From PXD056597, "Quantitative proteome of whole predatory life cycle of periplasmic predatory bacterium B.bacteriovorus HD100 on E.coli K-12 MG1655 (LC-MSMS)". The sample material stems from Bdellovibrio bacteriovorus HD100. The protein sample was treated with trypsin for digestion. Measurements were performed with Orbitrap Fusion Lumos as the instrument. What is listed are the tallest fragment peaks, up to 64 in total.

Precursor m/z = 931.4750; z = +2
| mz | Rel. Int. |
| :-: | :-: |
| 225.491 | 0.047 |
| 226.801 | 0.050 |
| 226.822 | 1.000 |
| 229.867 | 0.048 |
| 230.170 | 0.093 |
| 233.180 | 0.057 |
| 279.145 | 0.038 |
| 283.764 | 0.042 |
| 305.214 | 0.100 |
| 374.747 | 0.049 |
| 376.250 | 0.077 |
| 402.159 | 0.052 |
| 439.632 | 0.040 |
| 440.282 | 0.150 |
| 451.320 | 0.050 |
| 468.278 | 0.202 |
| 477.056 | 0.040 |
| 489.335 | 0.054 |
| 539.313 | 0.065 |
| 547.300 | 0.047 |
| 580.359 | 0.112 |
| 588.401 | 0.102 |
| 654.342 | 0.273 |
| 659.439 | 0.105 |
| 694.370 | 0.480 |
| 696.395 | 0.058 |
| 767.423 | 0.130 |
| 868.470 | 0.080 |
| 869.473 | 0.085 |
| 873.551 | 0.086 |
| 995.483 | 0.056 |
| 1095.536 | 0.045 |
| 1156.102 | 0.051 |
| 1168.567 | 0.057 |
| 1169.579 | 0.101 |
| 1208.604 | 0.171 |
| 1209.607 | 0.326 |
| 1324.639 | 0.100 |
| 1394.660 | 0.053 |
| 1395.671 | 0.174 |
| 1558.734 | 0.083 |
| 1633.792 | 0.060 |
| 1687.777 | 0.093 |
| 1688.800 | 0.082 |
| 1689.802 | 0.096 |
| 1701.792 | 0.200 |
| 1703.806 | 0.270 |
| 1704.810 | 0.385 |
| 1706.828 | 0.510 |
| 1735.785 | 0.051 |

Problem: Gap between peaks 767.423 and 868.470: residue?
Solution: They sit 101.047 apart, and that matches threonine (T) (residue mass 101.048).

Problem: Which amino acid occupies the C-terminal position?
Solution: R, arginine.

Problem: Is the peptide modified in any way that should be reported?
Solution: Yes. Reportable: a TMTpro tag on the N-terminus.

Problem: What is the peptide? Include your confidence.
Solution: [+304.2071]-YADITGQDFLMQR (99%)

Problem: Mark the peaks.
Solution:
ion	m/z
y5	694.370
b3	654.342
b1	468.278
y10	1208.604
a1	440.282
b4	767.423
tag ion	305.214
b5 13C	869.473
b5	868.470
b2	539.313
b8	1168.567
y12	1394.660
internal TGQD	402.159
y4	547.300
y9	1095.536